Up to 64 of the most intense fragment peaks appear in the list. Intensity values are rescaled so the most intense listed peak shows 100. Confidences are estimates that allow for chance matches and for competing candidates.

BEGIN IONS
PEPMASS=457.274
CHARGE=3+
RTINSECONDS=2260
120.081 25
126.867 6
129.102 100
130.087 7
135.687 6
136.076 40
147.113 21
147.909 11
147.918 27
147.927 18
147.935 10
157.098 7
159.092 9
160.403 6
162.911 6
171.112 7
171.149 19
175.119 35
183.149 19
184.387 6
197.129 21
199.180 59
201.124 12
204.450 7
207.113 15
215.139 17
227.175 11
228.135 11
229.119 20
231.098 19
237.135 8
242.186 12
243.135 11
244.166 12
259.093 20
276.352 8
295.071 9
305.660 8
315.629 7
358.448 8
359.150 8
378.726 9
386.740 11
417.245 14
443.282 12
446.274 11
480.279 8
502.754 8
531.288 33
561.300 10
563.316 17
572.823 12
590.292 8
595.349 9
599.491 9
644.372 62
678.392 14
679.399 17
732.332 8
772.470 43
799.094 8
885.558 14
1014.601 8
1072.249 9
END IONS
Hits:
1. LIEELKLNLER | 0.99
Modifications: none | Formula: C61H108N16O19 | Matched intensity: 31% | Bonds covered: 8 of 10 | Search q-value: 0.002 | Source protein: Uncharacterized protein (BVRB_4g087060, A0A0J8CHP4) | Protein positions: 225-235 | Residues the ladder does not order: L9-E10
Fragment matches: y1 (175.119) | a2 (199.180) | b2 (227.175) | y6++ (386.740) | y3 (417.245) | y7++ (443.282) | y4 (531.288) | y9-H2O++ (563.316) | y5 (644.372) | y6 (772.470) | y7 (885.558) | y8 (1014.601)

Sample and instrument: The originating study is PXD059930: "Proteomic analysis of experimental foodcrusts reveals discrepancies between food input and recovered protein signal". Enzymatic digestion was performed using trypsin. Instrument = Orbitrap Fusion; fragmentation = HCD.